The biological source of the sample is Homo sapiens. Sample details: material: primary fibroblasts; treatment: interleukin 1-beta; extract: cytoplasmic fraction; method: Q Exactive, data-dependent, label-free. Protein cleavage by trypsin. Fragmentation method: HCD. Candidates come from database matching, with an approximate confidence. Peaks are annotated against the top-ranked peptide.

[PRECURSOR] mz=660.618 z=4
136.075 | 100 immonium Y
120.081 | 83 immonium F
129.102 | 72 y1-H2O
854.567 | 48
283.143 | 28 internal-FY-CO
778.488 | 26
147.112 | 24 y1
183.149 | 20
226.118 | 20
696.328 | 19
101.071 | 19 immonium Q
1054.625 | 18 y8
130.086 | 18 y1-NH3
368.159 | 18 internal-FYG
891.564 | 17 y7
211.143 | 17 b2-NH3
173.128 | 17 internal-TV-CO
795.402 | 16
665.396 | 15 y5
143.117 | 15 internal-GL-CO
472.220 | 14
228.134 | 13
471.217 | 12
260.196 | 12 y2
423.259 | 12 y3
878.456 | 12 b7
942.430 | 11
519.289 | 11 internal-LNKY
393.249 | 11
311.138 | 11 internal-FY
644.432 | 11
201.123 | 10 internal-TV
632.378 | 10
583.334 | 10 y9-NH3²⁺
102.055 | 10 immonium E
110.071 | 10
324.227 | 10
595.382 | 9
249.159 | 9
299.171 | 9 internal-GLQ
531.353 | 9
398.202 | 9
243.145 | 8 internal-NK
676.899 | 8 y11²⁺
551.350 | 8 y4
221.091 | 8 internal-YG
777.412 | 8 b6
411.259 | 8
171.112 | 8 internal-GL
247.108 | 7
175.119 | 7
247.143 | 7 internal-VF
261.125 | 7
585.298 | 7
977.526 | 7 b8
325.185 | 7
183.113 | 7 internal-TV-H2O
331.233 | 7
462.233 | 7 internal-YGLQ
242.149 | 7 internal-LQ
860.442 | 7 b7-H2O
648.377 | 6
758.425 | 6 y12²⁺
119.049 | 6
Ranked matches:
1) KVKYEETVFYGLQYILNKYLK	99%
PTMs: none
Elemental formula: C128H195N27O33
Taxon: Homo sapiens
Precursor neutral mass: 2638.443 Da
Residues the ladder does not order: K1-E6, G11-Q13
Probably co-isolated: INQDPQVM(ox)LAPLISIALK [z=3] - b2 228.134, y3 331.233, b4 471.217, y6 644.432, b6 696.328, b7 795.402, y8 854.567, b8 942.430